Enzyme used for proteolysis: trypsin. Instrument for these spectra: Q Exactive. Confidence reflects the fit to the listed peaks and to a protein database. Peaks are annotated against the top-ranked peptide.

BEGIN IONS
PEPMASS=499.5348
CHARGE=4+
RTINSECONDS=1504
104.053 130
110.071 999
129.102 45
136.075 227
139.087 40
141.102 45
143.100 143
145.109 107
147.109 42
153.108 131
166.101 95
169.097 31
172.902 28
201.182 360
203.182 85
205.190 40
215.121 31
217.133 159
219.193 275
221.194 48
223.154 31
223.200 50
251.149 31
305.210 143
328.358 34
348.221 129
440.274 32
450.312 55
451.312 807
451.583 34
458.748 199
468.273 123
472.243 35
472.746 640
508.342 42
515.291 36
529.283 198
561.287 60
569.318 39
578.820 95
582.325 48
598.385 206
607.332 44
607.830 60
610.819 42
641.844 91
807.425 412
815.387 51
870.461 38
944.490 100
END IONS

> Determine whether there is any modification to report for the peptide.
The answer is yes: an iTRAQ 8-plex tag on the N-terminus and an iTRAQ 8-plex tag on K13.

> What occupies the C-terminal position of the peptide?
Residue: lysine (K).

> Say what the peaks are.
451.312 = y1 +K(itraq8), 598.385 = y2 +F, 348.221 = y3++ +P, 468.273 = b1 +(itraq8)-Y, 807.425 = b5, 944.490 = b6 +H, 472.746 = b6++, 529.283 = b7++ +I, 578.820 = b8++ +V, 607.332 = b9++ +G, 641.844 = b10-H2O++, 440.274 = a1, 223.154 = internal HI-CO, 251.149 = internal HI, 110.071 = immonium H, 136.075 = immonium Y, 305.210 = whole tag, 607.830 = b9++ isotope

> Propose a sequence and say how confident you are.
1. (itraq8)-YGGPQHIVGSPFK(itraq8) (prob. 99%)